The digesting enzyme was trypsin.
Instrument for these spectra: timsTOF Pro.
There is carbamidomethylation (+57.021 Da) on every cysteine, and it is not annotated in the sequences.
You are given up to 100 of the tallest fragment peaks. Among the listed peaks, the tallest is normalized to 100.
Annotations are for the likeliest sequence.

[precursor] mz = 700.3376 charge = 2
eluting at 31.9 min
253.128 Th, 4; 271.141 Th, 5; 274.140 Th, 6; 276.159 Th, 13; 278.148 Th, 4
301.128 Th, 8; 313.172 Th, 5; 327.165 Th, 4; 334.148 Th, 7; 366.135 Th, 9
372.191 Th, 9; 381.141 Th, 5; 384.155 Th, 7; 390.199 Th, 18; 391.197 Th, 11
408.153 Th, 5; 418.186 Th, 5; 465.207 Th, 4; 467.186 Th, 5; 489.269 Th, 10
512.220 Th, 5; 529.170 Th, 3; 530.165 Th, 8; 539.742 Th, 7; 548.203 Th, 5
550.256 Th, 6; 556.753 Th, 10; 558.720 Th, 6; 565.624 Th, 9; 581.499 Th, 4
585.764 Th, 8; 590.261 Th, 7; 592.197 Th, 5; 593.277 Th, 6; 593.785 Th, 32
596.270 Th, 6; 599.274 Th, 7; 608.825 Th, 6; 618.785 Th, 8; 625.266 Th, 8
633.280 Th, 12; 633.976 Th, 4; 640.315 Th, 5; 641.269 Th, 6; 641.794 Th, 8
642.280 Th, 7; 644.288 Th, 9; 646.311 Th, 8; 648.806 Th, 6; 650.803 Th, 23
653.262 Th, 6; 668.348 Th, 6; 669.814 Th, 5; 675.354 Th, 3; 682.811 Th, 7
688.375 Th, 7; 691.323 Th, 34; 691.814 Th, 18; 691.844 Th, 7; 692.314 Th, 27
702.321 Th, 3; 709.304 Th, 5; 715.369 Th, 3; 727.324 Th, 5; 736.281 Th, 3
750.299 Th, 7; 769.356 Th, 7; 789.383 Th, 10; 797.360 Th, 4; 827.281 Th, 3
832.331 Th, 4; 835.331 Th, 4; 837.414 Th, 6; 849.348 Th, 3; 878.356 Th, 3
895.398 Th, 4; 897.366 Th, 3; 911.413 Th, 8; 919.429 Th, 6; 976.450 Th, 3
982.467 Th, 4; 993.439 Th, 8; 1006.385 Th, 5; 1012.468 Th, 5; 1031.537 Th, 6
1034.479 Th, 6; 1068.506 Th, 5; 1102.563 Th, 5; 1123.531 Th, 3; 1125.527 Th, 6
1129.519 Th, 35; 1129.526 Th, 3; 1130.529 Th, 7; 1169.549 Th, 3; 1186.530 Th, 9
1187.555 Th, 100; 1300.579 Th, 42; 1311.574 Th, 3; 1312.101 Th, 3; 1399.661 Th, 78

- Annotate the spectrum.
  276.159 is y2 +EK, 390.199 is y3 +N, 489.269 is y4 +V, 675.354 is y5 +W, 789.383 is y6 +N, 1129.526 is y9 +PNE, 1186.530 is y10 +G, 593.785 is y10^2, 1300.579 is y11 +N, 650.803 is y11^2, 271.141 is b3 +VNG, 911.413 is b8, 372.191 is y3-H2O, 556.753 is y9-NH3^2, 641.794 is y11-H2O^2, 642.280 is y11-NH3^2, 253.128 is b3-H2O, 465.207 is b5-NH3, 593.277 is b6-H2O, 993.439 is b9-NH3, 691.323 is p-H2O^2, 691.814 is p-NH3^2, 1399.661 is p, 641.269 is int PNENW, 692.314 is p-NH3^2+i

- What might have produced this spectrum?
  - VNGPNENWVNEK, 0.99

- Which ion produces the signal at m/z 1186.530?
  That peak, m/z 1186.530, is y10: the last 10 residues (GPNENWVNEK), charge 1+.

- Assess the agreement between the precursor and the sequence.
  By calculation the m/z is 700.3337, which means an error of +5.6 ppm.

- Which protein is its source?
  Adhesin domain-containing protein (SAMN05444388_115105, A0A1M5V2C2), residues 71 to 82.

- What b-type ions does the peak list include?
  b3 and b8.